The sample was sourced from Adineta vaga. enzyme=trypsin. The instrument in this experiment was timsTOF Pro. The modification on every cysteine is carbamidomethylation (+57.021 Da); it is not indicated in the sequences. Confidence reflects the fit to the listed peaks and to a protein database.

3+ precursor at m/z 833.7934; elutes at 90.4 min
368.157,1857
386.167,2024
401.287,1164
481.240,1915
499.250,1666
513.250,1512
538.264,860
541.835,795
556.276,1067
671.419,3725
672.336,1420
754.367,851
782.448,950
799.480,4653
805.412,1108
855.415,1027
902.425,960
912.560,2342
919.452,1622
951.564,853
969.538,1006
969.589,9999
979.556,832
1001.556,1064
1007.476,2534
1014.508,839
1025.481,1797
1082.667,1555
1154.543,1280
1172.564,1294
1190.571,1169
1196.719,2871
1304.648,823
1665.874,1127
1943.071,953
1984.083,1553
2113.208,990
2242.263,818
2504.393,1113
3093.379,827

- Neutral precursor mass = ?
  Taking the proton mass 1.00728 off the m/z and then multiplying by 3 gives 2498.358 Da.

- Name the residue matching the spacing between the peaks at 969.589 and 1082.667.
  With a residue mass of 113.084, leucine or isoleucine (L/I) matches the gap of 113.078.

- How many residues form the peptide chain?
  23 residues in total.

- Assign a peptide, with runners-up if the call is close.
  EQQIGPTTTSFLNIGLQNGVLLR, confident

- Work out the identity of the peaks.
  969.589 y9
799.480 y7
671.419 y6
1196.719 y11
912.560 y8
386.167 b3
481.240 b4-H2O
368.157 b3-H2O
1025.481 b10-H2O
499.250 b4
1082.667 y10
1984.083 y19-NH3
1172.564 b11-H2O
1190.571 b11
401.287 y3
556.276 b5
855.415 b8
782.448 y7-NH3
538.264 b5-H2O
754.367 b7
2242.263 y21
541.835 y10(2+)